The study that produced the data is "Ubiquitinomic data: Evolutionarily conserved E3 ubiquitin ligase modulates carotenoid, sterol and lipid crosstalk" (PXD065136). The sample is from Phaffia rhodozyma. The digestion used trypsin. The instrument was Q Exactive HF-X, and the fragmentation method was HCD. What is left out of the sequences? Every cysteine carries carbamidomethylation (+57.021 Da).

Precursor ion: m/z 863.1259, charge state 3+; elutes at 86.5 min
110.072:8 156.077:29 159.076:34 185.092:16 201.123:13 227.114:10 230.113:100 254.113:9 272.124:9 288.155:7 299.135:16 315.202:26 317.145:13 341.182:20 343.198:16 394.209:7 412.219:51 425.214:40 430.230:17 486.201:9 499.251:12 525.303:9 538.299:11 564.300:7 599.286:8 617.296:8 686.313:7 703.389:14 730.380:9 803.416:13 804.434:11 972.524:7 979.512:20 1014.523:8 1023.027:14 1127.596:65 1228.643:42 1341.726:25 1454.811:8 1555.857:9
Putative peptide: TGAISISPSSMTLLTPNLHQLPTAH
Estimated probability: 99%
Runners-up: nothing close
Modified residues: none
Monoisotopic mass: 2586.3476 Da
From protein: Lysine--tRNA ligase (A0A0F7SKV8)
Protein positions: 190-214
Taxon: Phaffia rhodozyma
Peptide ends: one end was not made by the enzyme
Residues the ladder does not order: T1-G2, P8-M11, P16-L18, H19-Q20, P22-T23
Peaks accounted for: y1 (156.077), y2 (227.114), y4 (425.214), y5 (538.299), y7 (803.416), y10 (1127.596), y10^2 (564.300), y11 (1228.643), y12 (1341.726), y13 (1454.811), y14 (1555.857), y18^2 (979.512), y19^2 (1023.027), b2 (159.076), b3 (230.113), b4 (343.198), b5 (430.230), y19-NH3^2 (1014.523), b5-H2O (412.219), b6-H2O (525.303), a4 (315.202), int(SP) (185.092), int(IS) (201.123), int(SPS-H2O) (254.113), int(SPS) (272.124), int(SIS) (288.155), int(PSSMTL) (617.296), int(PNLHQL) (703.389), immonium H (110.072)